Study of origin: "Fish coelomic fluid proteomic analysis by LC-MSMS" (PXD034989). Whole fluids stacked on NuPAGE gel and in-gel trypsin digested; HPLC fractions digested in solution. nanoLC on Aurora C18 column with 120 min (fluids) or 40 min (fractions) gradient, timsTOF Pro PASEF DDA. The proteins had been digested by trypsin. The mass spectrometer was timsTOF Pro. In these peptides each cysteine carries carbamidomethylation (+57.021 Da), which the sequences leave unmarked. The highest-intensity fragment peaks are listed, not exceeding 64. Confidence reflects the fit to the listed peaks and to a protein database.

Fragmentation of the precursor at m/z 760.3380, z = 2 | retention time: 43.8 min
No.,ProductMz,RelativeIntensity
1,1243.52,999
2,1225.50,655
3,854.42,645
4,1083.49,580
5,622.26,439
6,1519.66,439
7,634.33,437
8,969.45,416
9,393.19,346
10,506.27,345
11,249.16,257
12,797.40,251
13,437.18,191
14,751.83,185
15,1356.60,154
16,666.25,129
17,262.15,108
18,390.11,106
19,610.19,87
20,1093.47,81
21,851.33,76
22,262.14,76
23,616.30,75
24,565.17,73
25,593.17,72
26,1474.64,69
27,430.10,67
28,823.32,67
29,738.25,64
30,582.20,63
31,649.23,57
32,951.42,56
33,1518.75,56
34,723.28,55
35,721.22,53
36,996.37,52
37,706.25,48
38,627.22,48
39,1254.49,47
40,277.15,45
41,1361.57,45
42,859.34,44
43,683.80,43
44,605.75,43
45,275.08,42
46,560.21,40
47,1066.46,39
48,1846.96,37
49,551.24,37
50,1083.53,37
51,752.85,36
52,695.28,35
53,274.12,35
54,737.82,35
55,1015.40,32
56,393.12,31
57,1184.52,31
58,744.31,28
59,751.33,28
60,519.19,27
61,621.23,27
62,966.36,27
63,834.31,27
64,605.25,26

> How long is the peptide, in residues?
The peptide has 12 residues.

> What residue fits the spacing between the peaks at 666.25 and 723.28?
Observed 57.03, residue mass 57.02, matched to glycine (G).

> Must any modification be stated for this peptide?
No, none.

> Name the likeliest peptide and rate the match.
YICNDGYQIMSR
Chance of being right: 99%
Next best: none in contention

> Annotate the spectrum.
a2 249.16, y2 262.15, int. IC 274.12, int. CN 275.08, b2 277.15, int. CND 390.11, y3 393.19, b3 437.18, y4 506.27, y10^2+ 622.26, y5 634.33, b5-NH3 649.23, b5 666.25, a6 695.28, b6-NH3 706.25, b6 723.28, precursor-H2O^2+ 751.33, precursor-NH3^2+ 751.83, y6 797.40, y7 854.42, y8 969.45, y9-NH3 1066.46, y9 1083.49, y10-H2O 1225.50, y10 1243.52, y11 1356.60, precursor 1519.66

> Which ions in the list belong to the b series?
b2, b3, b5 and b6.

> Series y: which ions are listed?
y2, y3, y4, y5, y6, y7, y8, y9, y10 and y11.

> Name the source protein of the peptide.
Complement factor H like 4 (cfhl4, A0A6P6J596, Carassius auratus), residues 113 to 124 (other genes whose proteins hold it: 7).

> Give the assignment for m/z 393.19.
At m/z 393.19 the ion is y3, which denotes the last 3 residues (MSR), charge 1+.